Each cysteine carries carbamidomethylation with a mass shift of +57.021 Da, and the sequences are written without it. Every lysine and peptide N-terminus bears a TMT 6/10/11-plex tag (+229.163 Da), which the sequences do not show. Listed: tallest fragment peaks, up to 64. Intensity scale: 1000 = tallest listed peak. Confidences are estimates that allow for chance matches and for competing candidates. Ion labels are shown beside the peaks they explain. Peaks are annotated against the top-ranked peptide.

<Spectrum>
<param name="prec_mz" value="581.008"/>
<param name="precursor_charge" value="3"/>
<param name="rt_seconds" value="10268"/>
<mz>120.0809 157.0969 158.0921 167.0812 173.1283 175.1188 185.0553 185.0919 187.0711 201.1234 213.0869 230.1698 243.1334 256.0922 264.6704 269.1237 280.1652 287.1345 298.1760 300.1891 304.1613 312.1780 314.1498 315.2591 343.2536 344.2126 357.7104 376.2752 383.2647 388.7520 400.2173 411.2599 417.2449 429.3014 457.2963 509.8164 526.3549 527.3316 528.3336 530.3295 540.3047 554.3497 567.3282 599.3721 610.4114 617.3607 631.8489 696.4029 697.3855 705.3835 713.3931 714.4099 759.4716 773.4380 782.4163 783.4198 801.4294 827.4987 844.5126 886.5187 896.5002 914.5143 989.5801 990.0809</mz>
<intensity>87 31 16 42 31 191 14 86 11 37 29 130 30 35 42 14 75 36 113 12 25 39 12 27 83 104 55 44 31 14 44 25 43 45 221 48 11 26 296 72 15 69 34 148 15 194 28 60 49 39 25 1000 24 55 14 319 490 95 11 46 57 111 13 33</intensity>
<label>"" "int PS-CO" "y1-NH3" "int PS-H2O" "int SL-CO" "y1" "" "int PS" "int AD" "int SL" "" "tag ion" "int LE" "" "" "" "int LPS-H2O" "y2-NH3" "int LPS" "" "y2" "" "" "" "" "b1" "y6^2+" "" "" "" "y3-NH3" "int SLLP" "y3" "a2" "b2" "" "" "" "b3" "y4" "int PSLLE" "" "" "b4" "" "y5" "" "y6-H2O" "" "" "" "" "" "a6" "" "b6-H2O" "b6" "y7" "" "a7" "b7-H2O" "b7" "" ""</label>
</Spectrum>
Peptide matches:
1) NLAADSLLPSLLER (confidence 99%)
Chemical formula: C74[13C]4H134N19[15N]O24; Share of listed intensity explained: 64%; Bonds covered: 12 of 13; From protein: Dedicator of cytokinesis protein 6 (DOCK6, Q96HP0); Neutral mass: 1740.002 Da

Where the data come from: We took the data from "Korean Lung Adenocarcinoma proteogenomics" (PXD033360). Material from Homo sapiens was analysed. Sample details: material: lung tissue; clinical group: never-smoker lung adenocarcinoma without EGFR or ALK alteration; extract: tryptic peptides, high-pH reversed-phase fraction, global proteome; fraction: 7. Digested with trypsin. Acquisition details: instrument Q Exactive, fragmentation HCD.